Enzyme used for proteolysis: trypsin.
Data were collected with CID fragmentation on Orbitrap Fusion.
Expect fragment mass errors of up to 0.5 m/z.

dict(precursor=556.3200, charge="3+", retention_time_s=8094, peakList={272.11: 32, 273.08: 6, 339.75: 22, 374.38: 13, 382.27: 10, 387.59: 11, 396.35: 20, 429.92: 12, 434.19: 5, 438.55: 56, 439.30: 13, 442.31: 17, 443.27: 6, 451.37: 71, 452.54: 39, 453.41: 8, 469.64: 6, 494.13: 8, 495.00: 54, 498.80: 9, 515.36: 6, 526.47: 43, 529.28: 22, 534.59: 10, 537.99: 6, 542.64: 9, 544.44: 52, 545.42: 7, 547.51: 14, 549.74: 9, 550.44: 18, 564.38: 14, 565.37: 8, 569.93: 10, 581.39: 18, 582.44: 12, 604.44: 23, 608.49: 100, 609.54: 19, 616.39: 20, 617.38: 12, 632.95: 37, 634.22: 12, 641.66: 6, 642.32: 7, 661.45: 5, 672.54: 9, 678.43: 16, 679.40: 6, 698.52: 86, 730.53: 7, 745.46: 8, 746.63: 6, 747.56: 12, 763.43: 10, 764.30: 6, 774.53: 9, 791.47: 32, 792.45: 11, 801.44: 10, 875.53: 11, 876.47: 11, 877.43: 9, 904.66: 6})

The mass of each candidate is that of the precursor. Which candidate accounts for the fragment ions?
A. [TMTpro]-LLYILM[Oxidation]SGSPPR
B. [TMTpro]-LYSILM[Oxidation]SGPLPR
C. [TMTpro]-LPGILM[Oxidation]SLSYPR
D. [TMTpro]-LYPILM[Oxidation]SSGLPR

Pick D, [TMTpro]-LYPILM[Oxidation]SSGLPR.

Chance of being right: 99%
Peak identities:
y2	272.11
y7^2	382.27
y8^2	438.55
y4	442.31
y4 isotope	443.27
y9^2	495.00
b6^2	526.47
y5	529.28
p-H2O^3	550.44
b7^2	569.93
b2	581.39
b8-H2O^2	604.44
y6	616.39
b9-H2O^2	632.95
b3	678.43
b3 isotope	679.40
b10^2	698.52
y7-H2O	745.46
y7	763.43
y7 isotope	764.30
b4	791.47
b4 isotope	792.45
b5	904.66